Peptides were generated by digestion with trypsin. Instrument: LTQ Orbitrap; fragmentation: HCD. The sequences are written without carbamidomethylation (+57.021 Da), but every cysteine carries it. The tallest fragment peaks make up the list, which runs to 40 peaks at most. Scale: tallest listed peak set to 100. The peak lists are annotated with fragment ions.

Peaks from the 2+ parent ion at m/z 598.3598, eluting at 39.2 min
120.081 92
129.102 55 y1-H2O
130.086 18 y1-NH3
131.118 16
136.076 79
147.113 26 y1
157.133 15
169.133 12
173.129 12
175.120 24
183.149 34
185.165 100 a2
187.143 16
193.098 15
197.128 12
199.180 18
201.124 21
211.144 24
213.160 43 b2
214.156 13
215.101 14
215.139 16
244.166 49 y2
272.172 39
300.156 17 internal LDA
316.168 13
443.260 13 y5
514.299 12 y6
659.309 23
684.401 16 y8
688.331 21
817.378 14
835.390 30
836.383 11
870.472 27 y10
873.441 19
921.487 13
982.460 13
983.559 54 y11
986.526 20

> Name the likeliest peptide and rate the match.
LVLDAAVAAGAPK
Probability: 99%
Alternatives: none

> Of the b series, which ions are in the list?
b2.

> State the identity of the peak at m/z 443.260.
The signal at m/z 443.260 corresponds to y5, namely the last 5 residues (AGAPK), charge 1+.